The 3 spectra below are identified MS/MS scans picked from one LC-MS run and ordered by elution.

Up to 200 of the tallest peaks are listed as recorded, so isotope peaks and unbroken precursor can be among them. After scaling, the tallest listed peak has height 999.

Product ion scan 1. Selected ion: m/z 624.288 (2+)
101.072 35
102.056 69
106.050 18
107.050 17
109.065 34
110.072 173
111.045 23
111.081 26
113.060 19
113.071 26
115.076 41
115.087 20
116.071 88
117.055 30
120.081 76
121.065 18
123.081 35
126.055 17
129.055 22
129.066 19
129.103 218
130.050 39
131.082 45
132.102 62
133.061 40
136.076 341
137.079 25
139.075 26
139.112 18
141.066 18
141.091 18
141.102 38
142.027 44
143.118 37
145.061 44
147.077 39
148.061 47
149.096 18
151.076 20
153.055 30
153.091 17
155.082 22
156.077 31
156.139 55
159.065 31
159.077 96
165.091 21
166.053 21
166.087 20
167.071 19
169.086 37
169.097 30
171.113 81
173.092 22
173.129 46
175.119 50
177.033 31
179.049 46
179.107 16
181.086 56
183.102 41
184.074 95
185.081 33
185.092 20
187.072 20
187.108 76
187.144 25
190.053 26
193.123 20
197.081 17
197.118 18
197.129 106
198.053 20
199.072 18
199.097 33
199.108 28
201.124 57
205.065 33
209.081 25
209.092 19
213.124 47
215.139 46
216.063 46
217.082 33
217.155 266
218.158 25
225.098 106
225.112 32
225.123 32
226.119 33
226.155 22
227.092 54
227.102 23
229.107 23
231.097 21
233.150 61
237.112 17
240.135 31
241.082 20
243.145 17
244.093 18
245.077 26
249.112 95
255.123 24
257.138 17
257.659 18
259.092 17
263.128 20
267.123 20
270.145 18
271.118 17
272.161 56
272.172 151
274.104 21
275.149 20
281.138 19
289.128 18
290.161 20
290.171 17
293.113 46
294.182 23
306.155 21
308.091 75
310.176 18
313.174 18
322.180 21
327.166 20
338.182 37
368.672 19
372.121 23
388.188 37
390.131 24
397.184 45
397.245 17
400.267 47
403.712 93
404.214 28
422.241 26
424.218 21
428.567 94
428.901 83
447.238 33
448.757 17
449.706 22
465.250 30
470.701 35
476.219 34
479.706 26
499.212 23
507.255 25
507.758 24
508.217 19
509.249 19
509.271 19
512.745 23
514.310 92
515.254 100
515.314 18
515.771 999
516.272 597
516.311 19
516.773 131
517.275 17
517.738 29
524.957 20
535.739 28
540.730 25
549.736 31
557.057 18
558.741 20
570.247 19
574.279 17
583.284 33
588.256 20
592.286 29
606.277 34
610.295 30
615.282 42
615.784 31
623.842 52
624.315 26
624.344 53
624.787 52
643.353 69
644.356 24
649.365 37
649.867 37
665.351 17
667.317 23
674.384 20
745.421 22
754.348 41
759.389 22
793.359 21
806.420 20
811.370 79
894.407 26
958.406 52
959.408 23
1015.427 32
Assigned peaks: 132.102 [y1 +L], 233.150 [y2 +T], 290.171 [y3 +G], 225.098 [b2 +HS], 338.182 [b3 +L], 509.249 [b6 +GGG], 610.295 [b7 +T], 667.317 [b8 +G], 754.348 [b9 +S], 811.370 [b10 +G], 958.406 [b11 +M[+15.9949]], 479.706 [b11 2+], 1015.427 [b12 +G], 508.217 [b12 2+], 558.741 [b13 2+ +T], 215.139 [y2-H2O], 272.161 [y3-H2O], 476.219 [y5-H2O], 592.286 [b7-H2O], 368.672 [b9-H2O 2+], 793.359 [b10-H2O], 397.184 [b10-H2O 2+], 894.407 [b11-CH4SO], 470.701 [b11-H2O 2+], 499.212 [b12-H2O 2+], 549.736 [b13-H2O 2+], 615.282 [prec-H2O 2+], 110.072 [immonium H], 615.784 [prec-H2O 2+ isotope], 959.408 [b11 isotope]
Peptide call: HSLGGGTGSGM[+15.9949]GTL
Posterior probability: 0.99
Matched intensity: 13%; Backbone bonds with an ion: 10 of 13; Residues whose order the peaks leave open: H1-S2

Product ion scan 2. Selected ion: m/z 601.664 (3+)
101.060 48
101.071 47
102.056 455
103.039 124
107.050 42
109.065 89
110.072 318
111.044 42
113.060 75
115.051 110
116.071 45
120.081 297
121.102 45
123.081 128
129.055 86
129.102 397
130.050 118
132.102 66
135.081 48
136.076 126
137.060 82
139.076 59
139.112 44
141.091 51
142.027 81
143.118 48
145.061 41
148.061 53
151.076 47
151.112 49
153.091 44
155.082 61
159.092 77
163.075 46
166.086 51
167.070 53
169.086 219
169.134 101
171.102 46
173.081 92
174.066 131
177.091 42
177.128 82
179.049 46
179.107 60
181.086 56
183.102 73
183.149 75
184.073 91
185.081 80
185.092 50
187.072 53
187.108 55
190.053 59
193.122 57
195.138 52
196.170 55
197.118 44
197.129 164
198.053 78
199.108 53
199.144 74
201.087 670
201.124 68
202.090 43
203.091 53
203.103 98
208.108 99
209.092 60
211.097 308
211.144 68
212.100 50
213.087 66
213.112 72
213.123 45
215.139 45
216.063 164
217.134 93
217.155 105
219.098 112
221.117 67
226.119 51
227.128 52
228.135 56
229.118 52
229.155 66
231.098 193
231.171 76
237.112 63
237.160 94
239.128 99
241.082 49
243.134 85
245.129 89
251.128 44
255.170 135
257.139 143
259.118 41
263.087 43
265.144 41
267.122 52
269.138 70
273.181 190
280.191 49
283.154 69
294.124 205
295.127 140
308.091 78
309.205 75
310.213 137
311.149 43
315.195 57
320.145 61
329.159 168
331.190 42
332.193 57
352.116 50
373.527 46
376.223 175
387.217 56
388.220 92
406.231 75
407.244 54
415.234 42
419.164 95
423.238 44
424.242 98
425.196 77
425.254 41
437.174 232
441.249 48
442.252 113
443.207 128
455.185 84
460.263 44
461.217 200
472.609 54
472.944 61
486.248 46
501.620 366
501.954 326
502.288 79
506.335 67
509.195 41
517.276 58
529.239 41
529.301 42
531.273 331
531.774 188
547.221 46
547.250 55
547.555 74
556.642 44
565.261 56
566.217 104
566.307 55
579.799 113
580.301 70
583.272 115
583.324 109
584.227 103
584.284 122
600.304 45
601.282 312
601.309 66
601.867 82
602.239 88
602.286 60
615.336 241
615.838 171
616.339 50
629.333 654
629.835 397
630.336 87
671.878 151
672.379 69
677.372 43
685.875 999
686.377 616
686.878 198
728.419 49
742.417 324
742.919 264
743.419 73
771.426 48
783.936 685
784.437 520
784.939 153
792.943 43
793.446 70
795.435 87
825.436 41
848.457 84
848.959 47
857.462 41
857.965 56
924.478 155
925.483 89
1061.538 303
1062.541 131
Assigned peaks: 219.098 [y2 +EA], 320.145 [y3 +T], 243.134 [b2 +EL], 795.435 [b7], 924.478 [b8 +E], 1061.538 [b9 +H], 531.273 [b9 2+], 579.799 [b10 2+ +P], 629.333 [b11 2+ +V], 685.875 [b12 2+ +L], 742.417 [b13 2+ +L], 792.943 [b14 2+ +T], 857.462 [b15 2+ +E], 201.087 [y2-H2O], 783.936 [b14-H2O 2+], 848.457 [b15-H2O 2+], 102.056 [a1], 215.139 [a2], 310.213 [internal PVL], 110.072 [immonium H], 202.090 [y2-H2O isotope], 531.774 [b9 2+ isotope], 580.301 [b10 2+ isotope], 629.835 [b11 2+ isotope], 630.336 [b11 2+ 2nd isotope], 686.377 [b12 2+ isotope], 686.878 [b12 2+ 2nd isotope], 742.919 [b13 2+ isotope], 743.419 [b13 2+ 2nd isotope], 784.437 [b14-H2O 2+ isotope], 784.939 [b14-H2O 2+ 2nd isotope], 793.446 [b14 2+ isotope], 848.959 [b15-H2O 2+ isotope], 857.965 [b15 2+ isotope], 925.483 [b8 isotope], 1062.541 [b9 isotope]
Peptide call: ELRVAPEEHPVLLTEA
Posterior probability: 0.99
Matched intensity: 38%; Backbone bonds with an ion: 10 of 15; Residues whose order the peaks leave open: E1-L2, R3-E7

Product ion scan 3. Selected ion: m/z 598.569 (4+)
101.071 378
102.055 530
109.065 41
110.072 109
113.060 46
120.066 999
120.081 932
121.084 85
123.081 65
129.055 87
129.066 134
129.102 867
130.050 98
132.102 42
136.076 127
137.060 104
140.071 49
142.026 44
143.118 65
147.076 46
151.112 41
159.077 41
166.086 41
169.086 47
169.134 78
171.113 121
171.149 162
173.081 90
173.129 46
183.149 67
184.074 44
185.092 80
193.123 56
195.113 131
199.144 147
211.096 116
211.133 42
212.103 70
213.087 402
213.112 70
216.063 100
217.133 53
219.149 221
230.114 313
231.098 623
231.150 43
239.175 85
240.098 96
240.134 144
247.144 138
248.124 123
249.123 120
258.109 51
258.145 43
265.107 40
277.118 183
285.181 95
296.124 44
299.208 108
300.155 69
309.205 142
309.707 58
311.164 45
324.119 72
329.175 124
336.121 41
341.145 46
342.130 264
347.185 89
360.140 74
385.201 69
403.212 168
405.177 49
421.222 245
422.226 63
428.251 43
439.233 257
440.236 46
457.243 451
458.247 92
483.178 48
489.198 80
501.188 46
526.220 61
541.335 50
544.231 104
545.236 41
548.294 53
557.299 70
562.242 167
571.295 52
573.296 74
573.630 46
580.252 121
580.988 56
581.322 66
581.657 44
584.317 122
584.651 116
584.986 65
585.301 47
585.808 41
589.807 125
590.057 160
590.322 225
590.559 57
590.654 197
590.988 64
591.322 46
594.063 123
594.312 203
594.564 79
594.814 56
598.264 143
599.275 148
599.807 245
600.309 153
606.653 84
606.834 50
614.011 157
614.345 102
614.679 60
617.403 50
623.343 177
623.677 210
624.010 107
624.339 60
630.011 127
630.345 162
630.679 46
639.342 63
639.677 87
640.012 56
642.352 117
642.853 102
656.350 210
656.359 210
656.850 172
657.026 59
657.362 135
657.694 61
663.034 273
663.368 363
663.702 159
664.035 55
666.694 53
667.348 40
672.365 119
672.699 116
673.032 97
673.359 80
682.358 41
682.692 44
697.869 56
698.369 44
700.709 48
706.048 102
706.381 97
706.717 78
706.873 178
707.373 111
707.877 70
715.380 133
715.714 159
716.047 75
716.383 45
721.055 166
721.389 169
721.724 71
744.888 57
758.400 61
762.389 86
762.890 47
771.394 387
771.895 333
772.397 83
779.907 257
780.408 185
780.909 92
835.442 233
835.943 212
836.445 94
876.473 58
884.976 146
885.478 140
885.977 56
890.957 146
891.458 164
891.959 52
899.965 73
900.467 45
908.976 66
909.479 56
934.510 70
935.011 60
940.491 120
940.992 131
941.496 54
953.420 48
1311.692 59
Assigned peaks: 120.066 [y1 +T], 248.124 [y2 +Q], 171.113 [b2 +IG], 300.155 [b3 +E], 428.251 [b4 +K], 541.335 [b5 +L], 656.359 [b6 +D], 571.295 [b10 2+], 1311.692 [b12 +GI], 656.350 [b12 2+], 706.873 [b13 2+ +T], 771.394 [b14 2+ +E], 835.442 [b15 2+ +K], 557.299 [b15 3+], 884.976 [b16 2+ +V], 590.322 [b16 3+], 934.510 [b17 2+ +V], 623.343 [b17 3+], 672.365 [b18 3+ +F], 715.380 [b19 3+ +E], 102.055 [y1-H2O], 230.114 [y2-H2O], 231.098 [y2-NH3], 360.140 [y3-NH3], 697.869 [b13-H2O 2+], 762.389 [b14-H2O 2+], 143.118 [a2], 594.063 [prec-H2O 4+], 594.312 [prec-NH3 4+], 240.098 [internal EAG-H2O], 258.109 [internal EAG], 405.177 [internal FEQ], 101.071 [immonium Q], 120.081 [immonium F], 121.084 [immonium F isotope], 590.654 [b16 3+ isotope], 590.988 [b16 3+ 2nd isotope], 591.322 [b16 3+ 3rd isotope], 594.564 [prec-NH3 4+ isotope], 594.814 [prec-NH3 4+ 2nd isotope], 623.677 [b17 3+ isotope], 624.010 [b17 3+ 2nd isotope], 624.339 [b17 3+ 3rd isotope], 656.850 [b12 2+ isotope], 657.362 [b6 isotope], 672.699 [b18 3+ isotope], 673.032 [b18 3+ 2nd isotope], 698.369 [b13-H2O 2+ isotope], 707.373 [b13 2+ isotope], 707.877 [b13 2+ 2nd isotope], 715.714 [b19 3+ isotope], 716.047 [b19 3+ 2nd isotope], 716.383 [b19 3+ 3rd isotope], 762.890 [b14-H2O 2+ isotope], 771.895 [b14 2+ isotope], 772.397 [b14 2+ 2nd isotope], 835.943 [b15 2+ isotope], 836.445 [b15 2+ 2nd isotope], 885.478 [b16 2+ isotope], 885.977 [b16 2+ 2nd isotope], 935.011 [b17 2+ isotope]
Peptide call: IGEKLDEREAGITEKVVFEQT
Posterior probability: 0.99
Matched intensity: 41%; Backbone bonds with an ion: 15 of 20; Organism: Mus musculus; Residues whose order the peaks leave open: I1-G2, E7-A10, G11-I12

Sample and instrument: Material from Mus musculus was analysed. Recorded for this sample: material: brain; strain: C57BL/KS; genotype: Lepr db/+; health: lean control; time: age 15 weeks. The analysis was done without digesting the sample with a protease. Fragmentation technique: HCD.